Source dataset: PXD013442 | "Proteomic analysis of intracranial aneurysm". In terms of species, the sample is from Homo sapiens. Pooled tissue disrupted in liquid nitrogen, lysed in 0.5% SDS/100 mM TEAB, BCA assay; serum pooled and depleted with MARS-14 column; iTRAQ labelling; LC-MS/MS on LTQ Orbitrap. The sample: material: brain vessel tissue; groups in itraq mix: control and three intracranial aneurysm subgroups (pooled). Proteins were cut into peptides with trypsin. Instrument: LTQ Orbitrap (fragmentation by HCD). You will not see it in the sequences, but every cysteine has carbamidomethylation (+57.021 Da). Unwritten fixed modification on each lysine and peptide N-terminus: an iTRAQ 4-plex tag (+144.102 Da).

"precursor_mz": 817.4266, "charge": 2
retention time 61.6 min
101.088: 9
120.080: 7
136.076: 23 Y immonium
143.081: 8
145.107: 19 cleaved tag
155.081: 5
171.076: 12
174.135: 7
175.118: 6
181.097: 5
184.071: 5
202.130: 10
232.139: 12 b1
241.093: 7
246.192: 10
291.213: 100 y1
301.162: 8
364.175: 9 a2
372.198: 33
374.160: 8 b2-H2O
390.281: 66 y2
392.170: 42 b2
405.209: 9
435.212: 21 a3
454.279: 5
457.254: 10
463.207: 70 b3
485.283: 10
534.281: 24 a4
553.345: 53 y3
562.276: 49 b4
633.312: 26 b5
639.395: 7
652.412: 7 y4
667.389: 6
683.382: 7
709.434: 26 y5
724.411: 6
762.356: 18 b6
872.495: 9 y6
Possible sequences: {"SCAVAEYGVYVK": 0.99}
Molecular formula: C68[13C]6H116N16[15N]2O21S
Bonds covered: 11 of 11
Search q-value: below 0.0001